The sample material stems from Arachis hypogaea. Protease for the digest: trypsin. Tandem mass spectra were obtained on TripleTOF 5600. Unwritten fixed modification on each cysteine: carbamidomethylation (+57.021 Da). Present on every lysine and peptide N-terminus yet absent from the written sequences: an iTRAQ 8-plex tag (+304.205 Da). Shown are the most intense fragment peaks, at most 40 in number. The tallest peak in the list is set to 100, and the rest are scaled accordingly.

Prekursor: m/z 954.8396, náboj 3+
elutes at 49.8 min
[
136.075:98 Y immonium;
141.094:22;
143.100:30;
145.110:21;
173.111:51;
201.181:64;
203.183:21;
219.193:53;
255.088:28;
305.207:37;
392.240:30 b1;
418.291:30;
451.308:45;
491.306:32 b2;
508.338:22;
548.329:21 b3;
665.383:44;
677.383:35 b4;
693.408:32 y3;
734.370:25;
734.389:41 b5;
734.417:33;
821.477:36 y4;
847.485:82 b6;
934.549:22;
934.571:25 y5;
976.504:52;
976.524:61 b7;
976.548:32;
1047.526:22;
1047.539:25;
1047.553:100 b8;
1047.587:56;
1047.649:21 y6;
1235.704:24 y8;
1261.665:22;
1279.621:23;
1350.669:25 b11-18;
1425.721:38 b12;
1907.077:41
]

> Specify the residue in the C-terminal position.
Residue: lysine (K).

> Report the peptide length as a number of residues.
A total of 22 residues.

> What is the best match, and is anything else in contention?
* SVGEGLEAYSAGAMGMLLQNQK - 99%

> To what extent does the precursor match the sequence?
m/z calculated: 954.8365. Resulting error: +3.2 ppm.

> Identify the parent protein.
Subtilisin-like protease (Ahy_B04g073500, A0A444ZQJ8), residues 446 to 467 (shared; other genes: 1).